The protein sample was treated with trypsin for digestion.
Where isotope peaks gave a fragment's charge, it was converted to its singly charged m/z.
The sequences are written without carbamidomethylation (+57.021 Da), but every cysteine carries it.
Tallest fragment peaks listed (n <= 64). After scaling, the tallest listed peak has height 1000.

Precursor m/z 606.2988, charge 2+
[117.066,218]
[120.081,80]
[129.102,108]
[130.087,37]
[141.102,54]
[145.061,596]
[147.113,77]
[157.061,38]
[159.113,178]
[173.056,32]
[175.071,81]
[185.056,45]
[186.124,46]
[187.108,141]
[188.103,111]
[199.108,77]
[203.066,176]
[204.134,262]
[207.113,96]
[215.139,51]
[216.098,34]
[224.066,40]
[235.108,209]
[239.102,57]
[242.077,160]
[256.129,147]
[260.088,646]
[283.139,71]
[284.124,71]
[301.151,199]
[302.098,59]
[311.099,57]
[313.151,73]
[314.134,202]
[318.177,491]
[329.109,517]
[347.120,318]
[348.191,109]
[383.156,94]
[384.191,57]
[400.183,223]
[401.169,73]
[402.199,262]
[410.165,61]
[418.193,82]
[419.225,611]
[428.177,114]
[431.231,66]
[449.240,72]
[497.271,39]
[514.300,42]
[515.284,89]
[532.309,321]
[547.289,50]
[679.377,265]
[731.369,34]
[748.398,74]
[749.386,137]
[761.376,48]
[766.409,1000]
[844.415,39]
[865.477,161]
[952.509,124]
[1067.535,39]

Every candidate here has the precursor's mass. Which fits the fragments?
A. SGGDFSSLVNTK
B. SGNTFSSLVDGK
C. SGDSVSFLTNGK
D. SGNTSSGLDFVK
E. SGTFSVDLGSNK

C - SGDSVSFLTNGK.

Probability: 99%
Peak assignments: 117.07 a(2); 120.08 imm F; 129.10 y(1)-18; 130.09 y(1)-17; 145.06 b(2); 147.11 y(1); 173.06 GD internal; 175.07 DS-28 internal; 185.06 DS-18 internal; 186.12 y(2)-18; 187.11 y(2)-17; 188.10 TN-28 internal; 203.07 DS internal; 204.13 y(2); 207.11 SF-28 internal; 215.14 LT internal; 216.10 TN internal; 235.11 SF internal; 242.08 b(3)-18; 260.09 b(3); 301.15 y(3)-17; 318.18 y(3); 329.11 b(4)-18; 347.12 b(4); 348.19 SFL internal; 402.20 y(4)-17; 419.23 y(4); 428.18 b(5)-18; 449.24 SFLT internal; 514.30 y(5)-18; 515.28 y(5)-17; 532.31 y(5); 679.38 y(6); 748.40 y(7)-18; 749.39 y(7)-17; 766.41 y(7); 865.48 y(8); 952.51 y(9); 1067.54 y(10)